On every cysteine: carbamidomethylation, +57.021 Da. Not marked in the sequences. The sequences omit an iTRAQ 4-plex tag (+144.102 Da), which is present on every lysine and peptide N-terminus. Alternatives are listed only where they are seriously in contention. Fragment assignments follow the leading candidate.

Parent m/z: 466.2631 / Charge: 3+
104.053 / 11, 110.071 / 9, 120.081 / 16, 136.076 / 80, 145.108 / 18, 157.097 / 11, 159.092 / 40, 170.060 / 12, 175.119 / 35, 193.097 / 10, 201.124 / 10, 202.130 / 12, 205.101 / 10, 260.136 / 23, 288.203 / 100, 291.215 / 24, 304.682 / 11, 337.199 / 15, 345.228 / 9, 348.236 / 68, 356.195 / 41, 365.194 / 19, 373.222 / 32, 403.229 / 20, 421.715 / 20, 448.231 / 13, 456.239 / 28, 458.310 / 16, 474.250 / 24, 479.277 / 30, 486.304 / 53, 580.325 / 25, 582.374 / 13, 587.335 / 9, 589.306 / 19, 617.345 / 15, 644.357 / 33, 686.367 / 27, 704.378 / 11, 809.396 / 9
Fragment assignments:
mz,ion
291.215,y1 +K
348.236,y2 +G
479.277,y3 +M
580.325,y4 +T
260.136,b1 +D
373.222,b2 +I
486.304,b3 +L
617.345,b4 +M
704.378,b5 +S
686.367,b5-H2O
345.228,a2
458.310,a3
104.053,Imm-M
145.108,whole tag
Peptide call: DILMSITMGK (near certain, 99%)
Error: -2.5 ppm
Explained intensity: 37%
Bonds covered: 9 of 9

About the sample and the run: organism=Mus musculus. Recorded for this sample: material: sperm; itraq mix: Cmtm4 knockout and wild type. The protein sample was treated with trypsin for digestion. Mass spectrometer used: Q Exactive.